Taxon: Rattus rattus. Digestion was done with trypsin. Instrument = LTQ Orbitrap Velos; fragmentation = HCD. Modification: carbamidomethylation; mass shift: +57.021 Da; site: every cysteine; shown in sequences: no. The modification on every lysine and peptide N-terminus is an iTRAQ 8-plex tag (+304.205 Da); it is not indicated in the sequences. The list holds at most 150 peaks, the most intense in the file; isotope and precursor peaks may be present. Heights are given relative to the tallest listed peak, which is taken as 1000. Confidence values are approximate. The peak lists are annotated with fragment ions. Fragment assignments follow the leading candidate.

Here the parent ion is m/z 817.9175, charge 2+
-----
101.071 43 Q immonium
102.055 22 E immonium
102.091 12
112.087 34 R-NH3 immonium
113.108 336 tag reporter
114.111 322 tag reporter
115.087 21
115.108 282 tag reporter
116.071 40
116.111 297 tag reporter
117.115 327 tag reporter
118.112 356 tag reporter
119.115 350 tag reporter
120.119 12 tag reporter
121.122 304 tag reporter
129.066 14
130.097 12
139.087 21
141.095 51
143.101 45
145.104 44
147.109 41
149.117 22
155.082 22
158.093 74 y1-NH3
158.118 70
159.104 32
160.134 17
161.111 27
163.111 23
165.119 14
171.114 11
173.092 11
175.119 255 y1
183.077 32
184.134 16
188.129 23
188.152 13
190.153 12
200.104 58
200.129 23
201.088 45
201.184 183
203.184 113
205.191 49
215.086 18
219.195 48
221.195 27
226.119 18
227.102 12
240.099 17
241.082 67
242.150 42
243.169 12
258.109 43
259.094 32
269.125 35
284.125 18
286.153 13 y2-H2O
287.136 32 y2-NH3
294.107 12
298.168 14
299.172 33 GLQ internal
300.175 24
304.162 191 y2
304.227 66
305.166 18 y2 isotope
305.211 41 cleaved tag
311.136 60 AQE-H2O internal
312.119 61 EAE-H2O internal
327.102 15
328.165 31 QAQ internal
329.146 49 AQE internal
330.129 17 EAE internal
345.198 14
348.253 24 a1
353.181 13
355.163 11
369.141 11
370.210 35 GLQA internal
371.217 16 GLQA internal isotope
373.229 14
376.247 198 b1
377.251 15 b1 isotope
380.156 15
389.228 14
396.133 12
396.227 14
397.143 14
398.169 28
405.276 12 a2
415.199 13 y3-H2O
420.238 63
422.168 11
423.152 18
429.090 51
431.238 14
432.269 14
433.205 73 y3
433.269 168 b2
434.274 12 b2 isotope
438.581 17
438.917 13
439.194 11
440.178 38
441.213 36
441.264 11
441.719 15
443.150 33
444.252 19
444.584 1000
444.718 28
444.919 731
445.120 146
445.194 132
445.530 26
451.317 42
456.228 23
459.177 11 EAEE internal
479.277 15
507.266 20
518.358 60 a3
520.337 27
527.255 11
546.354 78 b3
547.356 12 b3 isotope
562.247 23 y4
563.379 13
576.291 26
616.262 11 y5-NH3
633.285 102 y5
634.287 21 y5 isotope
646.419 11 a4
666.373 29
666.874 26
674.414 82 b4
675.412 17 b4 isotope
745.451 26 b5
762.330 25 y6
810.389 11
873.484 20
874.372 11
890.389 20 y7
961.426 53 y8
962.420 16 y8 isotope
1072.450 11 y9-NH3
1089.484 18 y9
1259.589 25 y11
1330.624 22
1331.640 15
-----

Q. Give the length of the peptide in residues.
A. It has 12 residues.

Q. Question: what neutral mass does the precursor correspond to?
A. The calculation (m/z − 1.00728) × 2 returns 1633.820 Da.

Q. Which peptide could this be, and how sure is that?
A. AGLQAQEAEEER - secure